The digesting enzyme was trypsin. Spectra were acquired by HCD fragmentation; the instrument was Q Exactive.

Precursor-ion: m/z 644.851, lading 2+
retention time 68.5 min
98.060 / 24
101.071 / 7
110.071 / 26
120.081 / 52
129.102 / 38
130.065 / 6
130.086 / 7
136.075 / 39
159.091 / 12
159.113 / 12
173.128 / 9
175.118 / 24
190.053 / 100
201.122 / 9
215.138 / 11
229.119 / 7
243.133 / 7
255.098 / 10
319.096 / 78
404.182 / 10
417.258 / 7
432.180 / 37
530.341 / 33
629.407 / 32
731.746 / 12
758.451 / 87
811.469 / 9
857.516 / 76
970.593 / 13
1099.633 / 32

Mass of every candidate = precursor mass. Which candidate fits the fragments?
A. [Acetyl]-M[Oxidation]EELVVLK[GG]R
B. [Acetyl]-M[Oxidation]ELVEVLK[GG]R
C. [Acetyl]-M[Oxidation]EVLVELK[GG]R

Candidate B. Matched b and y ions by option: 8 for A, 11 for B and 8 for C.

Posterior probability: 0.99
Identified fragments: 175.118 [y1], 190.053 [b1], 201.122 [int VE-CO], 215.138 [int EL-CO], 229.119 [int VE], 243.133 [int EL], 255.098 [b2-CH4SO], 319.096 [b2], 404.182 [a3], 417.258 [y2], 432.180 [b3], 530.341 [y3], 629.407 [y4], 758.451 [y5], 857.516 [y6], 970.593 [y7], 1099.633 [y8]